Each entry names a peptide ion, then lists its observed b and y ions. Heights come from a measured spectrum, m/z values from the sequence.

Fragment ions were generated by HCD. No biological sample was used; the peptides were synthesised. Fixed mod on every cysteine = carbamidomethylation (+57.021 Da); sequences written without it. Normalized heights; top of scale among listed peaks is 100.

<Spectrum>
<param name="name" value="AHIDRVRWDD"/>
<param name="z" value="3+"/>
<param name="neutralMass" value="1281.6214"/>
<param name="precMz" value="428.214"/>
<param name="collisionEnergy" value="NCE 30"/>
<masses>134.0448 209.1033 322.1874 423.7145 481.2279 537.7700 606.2994 690.3206</masses>
<heights>2 27 2 14 11 100 23 2</heights>
<ion>"y1" "b2" "b3" "y6^2" "y7^2" "y8^2" "y9^2" "y5"</ion>
</Spectrum>

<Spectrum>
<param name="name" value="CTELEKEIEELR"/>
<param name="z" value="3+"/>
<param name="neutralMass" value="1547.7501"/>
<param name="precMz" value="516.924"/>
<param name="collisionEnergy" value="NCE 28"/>
<masses>175.1190 262.0856 273.6477 288.2030 330.1898 391.1282 417.2456 445.6998 458.7585 502.2419 504.2122 523.2798 546.2882 579.8219 633.2549 644.3432 659.3723 694.8670 788.4149 890.3924 916.5098 1045.5524</masses>
<heights>10 22 1 23 3 12 21 10 14 7 6 19 62 41 6 100 32 49 23 11 8 3</heights>
<ion>"y1" "b2" "y4^2" "y2" "y5^2" "b3" "y3" "b7^2" "y7^2" "b8^2" "b4" "y8^2" "y4" "y9^2" "b5" "y10^2" "y5" "y11^2" "y6" "b7" "y7" "y8"</ion>
</Spectrum>

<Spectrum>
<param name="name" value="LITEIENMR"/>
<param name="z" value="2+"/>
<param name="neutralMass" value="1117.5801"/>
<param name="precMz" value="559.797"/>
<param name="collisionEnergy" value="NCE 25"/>
<masses>175.1190 227.1754 306.1594 328.2231 420.2024 446.7133 457.2657 503.2553 549.2449 570.3497 662.3290 791.3716 892.4193 1005.5034</masses>
<heights>2 30 1 5 5 15 5 2 17 1 22 15 100 4</heights>
<ion>"y1" "b2" "y2" "b3" "y3" "y7^2" "b4" "y8^2" "y4" "b5" "y5" "y6" "y7" "y8"</ion>
</Spectrum>

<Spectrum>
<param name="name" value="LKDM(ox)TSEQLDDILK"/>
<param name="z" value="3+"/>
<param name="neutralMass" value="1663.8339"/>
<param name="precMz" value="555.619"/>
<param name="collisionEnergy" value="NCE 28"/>
<masses>147.1128 242.1863 260.1969 303.1518 346.6678 357.2133 358.7131 373.2809 411.1891 422.7424 475.2184 487.2637 488.3079 504.2487 531.7604 603.3348 605.2963 646.7874 692.3284 703.3294 716.4189 776.3821 821.3710 844.4775 949.4295 973.5201 1060.5521 1292.5675</masses>
<heights>22 16 23 4 6 2 11 14 18 9 17 2 22 9 3 100 13 5 15 2 97 8 25 36 20 12 2 1</heights>
<ion>"y1" "b2" "y2" "b5^2" "b6^2" "b3" "y6^2" "y3" "b7^2" "y7^2" "b8^2" "y8^2" "y4" "b4" "b9^2" "y5" "b5" "b11^2" "b6" "b12^2" "y6" "y13^2" "b7" "y7" "b8" "y8" "y9" "b11"</ion>
</Spectrum>

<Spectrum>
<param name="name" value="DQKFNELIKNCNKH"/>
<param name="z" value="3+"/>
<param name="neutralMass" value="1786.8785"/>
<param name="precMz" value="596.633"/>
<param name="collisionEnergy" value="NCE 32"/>
<masses>156.0768 244.0928 284.1717 336.6477 381.6745 400.6952 457.2373 513.7793 519.2562 578.3006 635.3221 672.2882 708.8563 762.3417 772.9037 800.3832 816.9117 875.4258 913.4672</masses>
<heights>100 15 2 2 2 6 3 3 5 3 6 11 20 7 19 13 5 3 6</heights>
<ion>"y1" "b2" "y2" "y5^2" "b6^2" "y6^2" "y7^2" "y8^2" "b4" "y9^2" "y10^2" "y5" "y11^2" "b6" "y12^2" "y6" "b13^2" "b7" "y7"</ion>
</Spectrum>

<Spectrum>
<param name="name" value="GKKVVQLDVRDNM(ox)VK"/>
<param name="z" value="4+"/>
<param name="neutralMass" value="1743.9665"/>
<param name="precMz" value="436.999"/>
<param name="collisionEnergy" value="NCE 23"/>
<masses>147.1128 434.7662 439.2317 496.7451 520.6240 553.2872 617.3165</masses>
<heights>6 56 100 12 12 19 12</heights>
<ion>"y1" "b8^2" "y7^2" "y8^2" "y13^3" "y9^2" "y10^2"</ion>
</Spectrum>

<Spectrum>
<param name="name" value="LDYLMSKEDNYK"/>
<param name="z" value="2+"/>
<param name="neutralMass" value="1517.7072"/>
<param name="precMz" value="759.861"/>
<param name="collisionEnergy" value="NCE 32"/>
<masses>147.1128 229.1183 310.1761 392.1816 424.2191 442.2114 505.2657 507.7317 539.2460 564.2737 636.3062 645.8054 668.2886 703.3188 796.3835 883.4156 980.4758 1014.4561 1095.5027 1127.5402 1209.5457 1290.6035 1405.6304</masses>
<heights>24 39 15 100 22 2 15 15 13 20 4 35 24 24 20 74 4 93 9 30 7 9 4</heights>
<ion>"y1" "b2" "y2" "b3" "y3" "y7^2" "b4" "y8^2" "y4" "y9^2" "b5" "y10^2" "y5" "y11^2" "y6" "y7" "b8" "y8" "b9" "y9" "b10" "y10" "y11"</ion>
</Spectrum>

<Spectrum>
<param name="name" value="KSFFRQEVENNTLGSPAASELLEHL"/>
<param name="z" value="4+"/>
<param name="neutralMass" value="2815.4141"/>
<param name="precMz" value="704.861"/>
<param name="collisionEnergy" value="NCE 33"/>
<masses>132.1019 216.1343 269.1608 398.2034 460.5616 462.2403 494.2442 511.2875 511.7745 540.2902 550.9460 576.2958 579.9567 583.8062 612.3170 624.3715 633.3173 635.9866 666.3722 690.3387 740.8626 753.4141 776.4043 797.4046 825.9153 840.4462 869.4314 911.4833 923.4734 953.4763 982.5204 988.9949 1022.5418 1079.5731 1151.5844 1166.6052 1223.6266</masses>
<heights>12 3 100 37 6 8 20 51 19 100 3 18 4 7 8 49 37 6 4 66 86 25 5 29 36 53 50 45 7 11 27 6 7 37 5 6 12</heights>
<ion>"y1" "b2" "y2" "y3" "b11^3" "b7^2" "b12^3" "y4" "b8^2" "y10^2" "b14^3" "b9^2" "b15^3" "y11^2" "y12^2" "y5" "b10^2" "b17^3" "b5" "b11^2" "b12^2" "y6" "y15^2" "b13^2" "b14^2" "y7" "b15^2" "y8" "b7" "b17^2" "y9" "b18^2" "b8" "y10" "b9" "y11" "y12"</ion>
</Spectrum>

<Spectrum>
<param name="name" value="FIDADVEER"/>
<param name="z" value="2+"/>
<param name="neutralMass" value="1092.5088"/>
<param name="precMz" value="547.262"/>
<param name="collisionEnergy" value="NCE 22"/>
<masses>175.1190 261.1598 304.1616 376.1867 433.2041 447.2238 473.7274 532.2725 562.2507 647.2995 661.3192 718.3366 833.3635 946.4476</masses>
<heights>1 46 3 13 5 4 4 6 3 11 1 12 100 4</heights>
<ion>"y1" "b2" "y2" "b3" "y3" "b4" "y8^2" "y4" "b5" "y5" "b6" "y6" "y7" "y8"</ion>
</Spectrum>

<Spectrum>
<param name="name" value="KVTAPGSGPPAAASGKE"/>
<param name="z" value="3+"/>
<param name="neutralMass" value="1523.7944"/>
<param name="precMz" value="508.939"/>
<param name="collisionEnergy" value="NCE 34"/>
<masses>148.0604 228.1707 249.1577 276.1554 277.6685 321.1845 329.2183 333.1768 349.6952 365.6901 398.2216 400.2554 414.2165 420.2089 442.7273 446.7480 482.2665 491.2460 497.3082 517.7851 554.3297 562.2831 563.2804 633.3203 641.3617 698.3832 730.3730 795.4359 827.4258 884.4472 963.5258 1028.5007</masses>
<heights>14 3 2 10 2 4 3 12 7 17 15 29 56 28 1 8 4 27 1 2 8 33 17 23 5 94 100 2 11 4 3 1</heights>
<ion>"y1" "b2" "b5^2" "y2" "b6^2" "b7^2" "b3" "y3" "b8^2" "y8^2" "b9^2" "b4" "y9^2" "y4" "y10^2" "b10^2" "b11^2" "y5" "b5" "b12^2" "b6" "y6" "y13^2" "y7" "b7" "b8" "y8" "b9" "y9" "y10" "b11" "y12"</ion>
</Spectrum>

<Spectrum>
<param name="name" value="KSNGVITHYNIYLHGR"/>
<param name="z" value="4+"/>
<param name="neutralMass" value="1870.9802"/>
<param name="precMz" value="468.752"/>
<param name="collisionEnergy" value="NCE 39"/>
<masses>175.1190 185.1033 216.1343 232.1404 241.6453 330.1772 369.1993 387.1987 419.2325 482.2834 486.2671 500.7642 518.2722 557.7856 586.8016 599.3511 614.3276 637.3254 645.3467 700.3988 758.4308 837.4577 872.4737 1035.5370 1172.5959</masses>
<heights>58 32 6 55 4 6 100 7 22 71 16 12 4 46 13 7 7 6 64 12 19 12 35 39 7</heights>
<ion>"y1" "y3^2" "b2" "y2" "y4^2" "b3" "y3" "b4" "b8^2" "y4" "b5" "b9^2" "y8^2" "b10^2" "y9^2" "b6" "b11^2" "y10^2" "y5" "b7" "y6" "b8" "y7" "y8" "y9"</ion>
</Spectrum>

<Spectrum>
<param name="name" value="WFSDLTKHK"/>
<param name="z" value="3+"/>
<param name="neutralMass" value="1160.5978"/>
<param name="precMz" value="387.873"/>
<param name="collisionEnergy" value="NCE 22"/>
<masses>147.1128 284.1717 313.7029 334.1550 371.2163 412.2667 414.7323 488.2665 508.2534 513.3143 626.3984 741.4254 828.4574</masses>
<heights>7 10 22 5 5 5 41 100 5 10 2 5 2</heights>
<ion>"y1" "y2" "y5^2" "b2" "y6^2" "y3" "y7^2" "y8^2" "b8^2" "y4" "y5" "y6" "y7"</ion>
</Spectrum>

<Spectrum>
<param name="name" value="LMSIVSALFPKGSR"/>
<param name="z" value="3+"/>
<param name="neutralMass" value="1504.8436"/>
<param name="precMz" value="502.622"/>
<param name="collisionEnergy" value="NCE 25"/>
<masses>245.1318 332.1638 438.2585 481.7745 531.3087 544.3163 587.8508 622.8572 631.3668 691.3886 696.8870 804.4727 875.5098 962.5380 1061.6102</masses>
<heights>12 4 2 12 27 9 9 3 100 6 16 4 2 6 2</heights>
<ion>"b2" "b3" "y8^2" "y9^2" "y10^2" "b5" "y11^2" "b12^2" "y12^2" "y6" "y13^2" "y7" "y8" "b9" "y10"</ion>
</Spectrum>

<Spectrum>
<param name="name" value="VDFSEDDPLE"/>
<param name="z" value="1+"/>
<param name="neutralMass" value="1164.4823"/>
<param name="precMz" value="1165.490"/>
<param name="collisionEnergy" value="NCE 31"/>
<masses>215.1026 261.1445 358.1973 362.1711 449.2031 473.2242 578.2457 693.2726 804.3257 808.2996 1018.4364</masses>
<heights>20 21 100 21 12 17 5 11 6 16 6</heights>
<ion>"b2" "y2" "y3" "b3" "b4" "y4" "b5" "b6" "y7" "b7" "b9"</ion>
</Spectrum>